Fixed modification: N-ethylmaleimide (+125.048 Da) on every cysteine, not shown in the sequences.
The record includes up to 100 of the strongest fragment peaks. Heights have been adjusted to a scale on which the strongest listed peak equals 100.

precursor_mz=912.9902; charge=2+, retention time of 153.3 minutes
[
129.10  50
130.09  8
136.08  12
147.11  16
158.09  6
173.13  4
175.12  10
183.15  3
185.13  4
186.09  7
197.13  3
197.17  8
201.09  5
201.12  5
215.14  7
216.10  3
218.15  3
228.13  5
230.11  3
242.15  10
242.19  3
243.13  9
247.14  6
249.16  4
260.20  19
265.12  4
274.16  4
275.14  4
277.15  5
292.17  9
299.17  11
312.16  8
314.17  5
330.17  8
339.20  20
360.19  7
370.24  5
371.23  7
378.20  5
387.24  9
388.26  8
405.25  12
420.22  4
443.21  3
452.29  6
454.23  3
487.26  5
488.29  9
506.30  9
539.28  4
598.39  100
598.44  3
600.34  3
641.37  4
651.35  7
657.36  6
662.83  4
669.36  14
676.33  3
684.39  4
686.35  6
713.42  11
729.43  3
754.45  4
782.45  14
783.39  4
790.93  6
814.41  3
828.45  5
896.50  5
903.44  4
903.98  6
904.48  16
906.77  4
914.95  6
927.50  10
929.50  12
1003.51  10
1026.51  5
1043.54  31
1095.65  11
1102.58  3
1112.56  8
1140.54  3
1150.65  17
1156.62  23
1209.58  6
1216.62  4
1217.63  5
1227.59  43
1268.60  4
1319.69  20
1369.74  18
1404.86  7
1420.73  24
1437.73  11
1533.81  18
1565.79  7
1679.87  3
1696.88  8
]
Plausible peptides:
#1 KYLTYLNTDDPLQIK, probability 99%
PTMs: none
Theoretical neutral mass: 1823.9669 Da
Fragment annotation: 147.11 y1 +K | 260.20 y2 +I | 388.26 y3 +Q | 598.39 y5 +PL | 713.42 y6 +D | 828.45 y7 +D | 929.50 y8 +T | 1043.54 y9 +N | 1156.62 y10 +L | 1319.69 y11 +Y | 1420.73 y12 +T | 1533.81 y13 +L | 1696.88 y14 +Y | 292.17 b2 +KY | 405.25 b3 +L | 506.30 b4 +T | 669.36 b5 +Y | 782.45 b6 +L | 896.50 b7 +N | 1112.56 b9 +TD | 1227.59 b10 +D | 662.83 b11^2 +P | 1437.73 b12 +L | 1565.79 b13 +Q | 129.10 y1-H2O | 130.09 y1-NH3 | 242.19 y2-H2O | 370.24 y3-H2O | 371.23 y3-NH3 | 1026.51 y9-NH3 | 274.16 b2-H2O | 275.14 b2-NH3 | 387.24 b3-H2O | 488.29 b4-H2O | 651.35 b5-H2O | 1209.58 b10-H2O | 641.37 a5 | 754.45 a6 | 903.98 precursor-H2O^2 | 904.48 precursor-NH3^2 | 197.13 int LT-H2O | 215.14 int LT | 216.10 int NT | 228.13 int LN | 242.15 int LQ | 249.16 int YL-CO | 265.12 int TY | 277.15 int YL | 339.20 int PLQ | 360.19 int YLT-H2O | 378.20 int YLT | 452.29 int PLQI | 454.23 int DPLQ | 136.08 Y immonium

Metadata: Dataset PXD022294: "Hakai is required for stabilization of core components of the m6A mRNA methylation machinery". The sample was prepared from Drosophila melanogaster. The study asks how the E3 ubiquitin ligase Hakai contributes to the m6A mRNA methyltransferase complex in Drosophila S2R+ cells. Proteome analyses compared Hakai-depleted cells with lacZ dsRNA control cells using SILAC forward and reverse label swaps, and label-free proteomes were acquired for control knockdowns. The sample: strain: S2R+; material: cells; genotype: control knockdown (lacZ dsRNA). Enzymatic digestion was performed using trypsin. Setup: Q Exactive Plus, HCD.